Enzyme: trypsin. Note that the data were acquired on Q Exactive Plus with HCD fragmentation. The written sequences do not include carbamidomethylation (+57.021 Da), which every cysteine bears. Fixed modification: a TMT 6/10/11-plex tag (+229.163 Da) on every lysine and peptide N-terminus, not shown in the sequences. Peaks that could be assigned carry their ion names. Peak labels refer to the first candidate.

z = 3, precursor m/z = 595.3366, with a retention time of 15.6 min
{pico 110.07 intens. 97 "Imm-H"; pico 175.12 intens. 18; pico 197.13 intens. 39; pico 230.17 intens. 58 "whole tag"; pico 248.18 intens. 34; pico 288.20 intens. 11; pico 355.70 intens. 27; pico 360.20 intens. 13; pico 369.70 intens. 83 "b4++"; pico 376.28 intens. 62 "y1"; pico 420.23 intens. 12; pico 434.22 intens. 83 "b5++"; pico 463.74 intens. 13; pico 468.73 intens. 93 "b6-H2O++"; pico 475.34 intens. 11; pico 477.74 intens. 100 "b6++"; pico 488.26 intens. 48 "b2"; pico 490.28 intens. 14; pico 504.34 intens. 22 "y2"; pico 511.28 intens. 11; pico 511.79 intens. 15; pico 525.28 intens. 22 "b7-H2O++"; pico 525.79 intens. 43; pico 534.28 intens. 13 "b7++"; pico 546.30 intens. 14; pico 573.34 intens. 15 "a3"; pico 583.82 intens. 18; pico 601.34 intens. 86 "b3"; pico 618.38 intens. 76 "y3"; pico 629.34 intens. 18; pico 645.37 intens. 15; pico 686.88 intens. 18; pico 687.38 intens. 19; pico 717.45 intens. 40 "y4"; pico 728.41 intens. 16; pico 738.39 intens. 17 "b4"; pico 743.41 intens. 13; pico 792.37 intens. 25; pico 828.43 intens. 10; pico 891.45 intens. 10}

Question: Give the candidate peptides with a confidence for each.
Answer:
1. EEIHESLVNQK (0.99)

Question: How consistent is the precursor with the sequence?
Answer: The deviation from the calculated m/z of 595.3367 is -0.1 ppm.

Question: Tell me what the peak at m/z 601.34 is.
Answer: The m/z 601.34 peak is b3, meaning the first 3 residues (EEI), charge 1+.

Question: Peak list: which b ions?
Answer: b2, b3, b4, b5, b6 and b7.